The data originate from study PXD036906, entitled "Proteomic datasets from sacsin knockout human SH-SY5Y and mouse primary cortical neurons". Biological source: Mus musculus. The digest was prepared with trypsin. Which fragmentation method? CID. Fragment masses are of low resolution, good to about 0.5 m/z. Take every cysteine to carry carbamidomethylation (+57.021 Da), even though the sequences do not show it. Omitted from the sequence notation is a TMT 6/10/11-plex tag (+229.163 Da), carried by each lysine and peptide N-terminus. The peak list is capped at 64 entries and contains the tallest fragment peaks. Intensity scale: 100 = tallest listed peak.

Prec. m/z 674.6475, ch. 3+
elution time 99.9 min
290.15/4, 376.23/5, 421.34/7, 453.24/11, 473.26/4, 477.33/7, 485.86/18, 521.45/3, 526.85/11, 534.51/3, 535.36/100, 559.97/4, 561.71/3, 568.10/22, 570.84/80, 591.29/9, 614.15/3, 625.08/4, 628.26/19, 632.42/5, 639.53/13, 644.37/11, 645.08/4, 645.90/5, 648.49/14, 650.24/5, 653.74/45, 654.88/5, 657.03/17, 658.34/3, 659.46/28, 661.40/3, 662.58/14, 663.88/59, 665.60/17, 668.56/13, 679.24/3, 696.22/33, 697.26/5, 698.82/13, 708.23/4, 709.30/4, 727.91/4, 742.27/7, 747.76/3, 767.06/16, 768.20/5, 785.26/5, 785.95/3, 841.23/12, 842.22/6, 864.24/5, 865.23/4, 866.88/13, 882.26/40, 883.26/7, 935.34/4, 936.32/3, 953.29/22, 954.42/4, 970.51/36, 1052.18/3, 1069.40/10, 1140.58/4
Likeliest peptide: FSDYVEVADAQDYDR
Confidence: almost certain
Mods: only the fixed ones
Chemical formula: C86[13C]4H129N20[15N]O32
Theoretical neutral mass: 2020.9217 Da
Mass error: -0.5 ppm
Protein: Phosphatase and actin regulator 1 (Phactr1, Q2M3X8)
Location: 522-536
Species: Mus musculus
Precursor neutral mass: 2020.921 Da
Residues whose order the peaks leave open: F1-Y4, D14-R15
Annotated peaks:
290.15/4 <y2>, 376.23/5 <unassigned>, 421.34/7 <unassigned>, 453.24/11 <y3>, 473.26/4 <unassigned>, 477.33/7 <y8^2+>, 485.86/18 <b6^2+>, 521.45/3 <unassigned>, 526.85/11 <y9^2+>, 534.51/3 <unassigned>, 535.36/100 <b7^2+>, 559.97/4 <unassigned>, 561.71/3 <unassigned>, 568.10/22 <y4>, 570.84/80 <b8^2+>, 591.29/9 <y10^2+>, 614.15/3 <unassigned>, 625.08/4 <unassigned>, 628.26/19 <b9^2+>, 632.42/5 <unassigned>, 639.53/13 <unassigned>, 644.37/11 <unassigned>, 645.08/4 <unassigned>, 645.90/5 <unassigned>, 648.49/14 <unassigned>, 650.24/5 <unassigned>, 653.74/45 <unassigned>, 654.88/5 <unassigned>, 657.03/17 <unassigned>, 658.34/3 <unassigned>, 659.46/28 <unassigned>, 661.40/3 <unassigned>, 662.58/14 <unassigned>, 663.88/59 <b10^2+>, 665.60/17 <unassigned>, 668.56/13 <parent-H2O^3+>, 679.24/3 <y5-NH3>, 696.22/33 <y5>, 697.26/5 <y5 iso1>, 698.82/13 <unassigned>, 708.23/4 <unassigned>, 709.30/4 <unassigned>, 727.91/4 <b11^2+>, 742.27/7 <b4>, 747.76/3 <unassigned>, 767.06/16 <y6>, 768.20/5 <y6 iso1>, 785.26/5 <b12^2+>, 785.95/3 <unassigned>, 841.23/12 <b5>, 842.22/6 <b5 iso1>, 864.24/5 <unassigned>, 865.23/4 <unassigned>, 866.88/13 <b13^2+>, 882.26/40 <y7>, 883.26/7 <y7 iso1>, 935.34/4 <unassigned>, 936.32/3 <unassigned>, 953.29/22 <y8>, 954.42/4 <y8 iso1>, 970.51/36 <b6>, 1052.18/3 <unassigned>, 1069.40/10 <b7>, 1140.58/4 <b8>